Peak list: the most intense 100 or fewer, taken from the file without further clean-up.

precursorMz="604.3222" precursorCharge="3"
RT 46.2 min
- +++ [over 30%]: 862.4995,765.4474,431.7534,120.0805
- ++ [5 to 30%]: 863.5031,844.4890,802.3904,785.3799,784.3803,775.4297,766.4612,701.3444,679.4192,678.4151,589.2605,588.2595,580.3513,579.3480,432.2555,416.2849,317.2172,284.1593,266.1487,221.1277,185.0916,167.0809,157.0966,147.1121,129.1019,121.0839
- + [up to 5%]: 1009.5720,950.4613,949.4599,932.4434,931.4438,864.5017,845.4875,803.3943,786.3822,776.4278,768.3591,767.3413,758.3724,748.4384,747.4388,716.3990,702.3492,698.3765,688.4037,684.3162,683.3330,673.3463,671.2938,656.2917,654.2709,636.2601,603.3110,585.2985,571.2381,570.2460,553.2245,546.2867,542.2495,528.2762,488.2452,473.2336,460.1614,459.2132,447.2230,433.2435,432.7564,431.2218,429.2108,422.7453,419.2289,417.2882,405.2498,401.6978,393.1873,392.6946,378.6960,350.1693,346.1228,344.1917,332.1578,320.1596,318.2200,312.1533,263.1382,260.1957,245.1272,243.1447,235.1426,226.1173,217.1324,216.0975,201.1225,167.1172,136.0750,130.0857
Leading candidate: KNTEDITFPSVYVGLK
Confidence: confident, 99%
Modifications: none
Theoretical neutral mass: 1809.9513 Da
Matched intensity: 87%
Backbone bonds with an ion: 14 of 15
Precursor neutral mass: 1809.945 Da
Explained peaks: 120.0805: immonium F; 121.0839: immonium F+i; 129.1019: y1-18; 130.0857: y1-17; 136.0750: immonium Y; 147.1121: y1; 157.0966: internal-VG; 167.0809: internal-PS-18; 185.0916: internal-PS; 216.0975: internal-NT; 217.1324: internal-FP-28; 226.1173: b2-17; 235.1426: internal-VY-28; 243.1447: b2; 245.1272: internal-FP; 260.1957: y2; 263.1382: internal-VY; 266.1487: internal-PSV-18; 284.1593: internal-PSV; 317.2172: y3; 318.2200: y3+i; 320.1596: internal-YVG; 332.1578: internal-FPS; 344.1917: b3; 346.1228: internal-TED; 350.1693: internal-SVY; 392.6946: b7-18^2; 393.1873: b7-17^2; 401.6978: b7^2; 416.2849: y4; 417.2882: y4+i; 419.2289: internal-VYVG; 422.7453: y8-18^2; 431.7534: y8^2; 432.2555: y8^2+i; 432.7564: y8^2+2i; 433.2435: internal-YVGL; 447.2230: internal-PSVY; 473.2336: b4; 546.2867: internal-PSVYV; 570.2460: b5-18; 571.2381: b5-17; 579.3480: y5; 580.3513: y5+i; 588.2595: b5; 589.2605: b5+i; 603.3110: internal-PSVYVG; 673.3463: a6; 678.4151: y6; 679.4192: y6+i; 683.3330: b6-18; 684.3162: b6-17; 701.3444: b6; 702.3492: b6+i; 747.4388: y7-18; 748.4384: y7-18+i; 765.4474: y7; 784.3803: b7-18; 785.3799: b7-18+i; 786.3822: b7-18+2i; 802.3904: b7; 803.3943: b7+i; 844.4890: y8-18; 845.4875: y8-18+i; 862.4995: y8; 863.5031: y8+i; 864.5017: y8+2i; 931.4438: b8-18; 949.4599: b8; 950.4613: b8+i; 1009.5720: y9

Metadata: Sample origin: Homo sapiens. Fragmentation: HCD.